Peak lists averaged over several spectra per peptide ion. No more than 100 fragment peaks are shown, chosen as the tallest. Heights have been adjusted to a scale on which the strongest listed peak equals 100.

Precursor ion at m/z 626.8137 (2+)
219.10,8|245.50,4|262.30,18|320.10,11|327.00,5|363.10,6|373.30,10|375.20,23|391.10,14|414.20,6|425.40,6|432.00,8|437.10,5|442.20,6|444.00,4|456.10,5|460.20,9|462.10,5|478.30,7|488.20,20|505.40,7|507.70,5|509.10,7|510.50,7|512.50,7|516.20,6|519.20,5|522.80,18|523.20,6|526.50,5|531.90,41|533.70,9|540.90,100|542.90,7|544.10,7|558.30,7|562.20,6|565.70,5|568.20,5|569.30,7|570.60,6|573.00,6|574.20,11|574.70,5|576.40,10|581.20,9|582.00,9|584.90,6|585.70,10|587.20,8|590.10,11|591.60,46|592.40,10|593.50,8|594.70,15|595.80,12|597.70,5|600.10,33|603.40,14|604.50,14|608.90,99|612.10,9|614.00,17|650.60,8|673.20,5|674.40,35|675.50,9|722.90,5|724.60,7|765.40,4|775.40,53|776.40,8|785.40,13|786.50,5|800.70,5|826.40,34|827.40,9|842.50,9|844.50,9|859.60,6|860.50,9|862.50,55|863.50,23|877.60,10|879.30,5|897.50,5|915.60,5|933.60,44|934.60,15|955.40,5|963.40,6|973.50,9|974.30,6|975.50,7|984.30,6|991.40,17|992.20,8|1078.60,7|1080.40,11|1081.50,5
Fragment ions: 262.30 [y2], 375.20 [y3], 488.20 [y4], 603.40 [y5], 674.40 [y6], 775.40 [y7], 862.50 [y8], 432.00 [y8++], 933.60 [y9], 1080.40 [y10], 540.90 [y10++], 576.40 [y11++], 320.10 [b3], 391.10 [b4], 478.30 [b5], 765.40 [b8], 991.40 [b10], 1078.60 [b11], 844.50 [y8-H2O], 373.30 [b4-H2O], 460.20 [b5-H2O], 860.50 [b9-H2O], 973.50 [b10-H2O], 363.10 [a4], 675.50 [y6 isotope], 776.40 [y7 isotope], 863.50 [y8 isotope], 934.60 [y9 isotope], 1081.50 [y10 isotope]
Likeliest peptide: TAM(+15.99)ASTADILSR
Match confidence: 99%
Modified residues: oxidation on M3
Theoretical neutral mass: 1251.6129 Da
Backbone bonds with an ion: 11 of 11
Protein match: Pof6 interactor protein 1 (sip1, O42998)
Residues the ladder does not order: none

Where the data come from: Sample from Schizosaccharomyces pombe. Fragmentation was carried out by CID. MS2 resolution: low (0.5 m/z tolerance).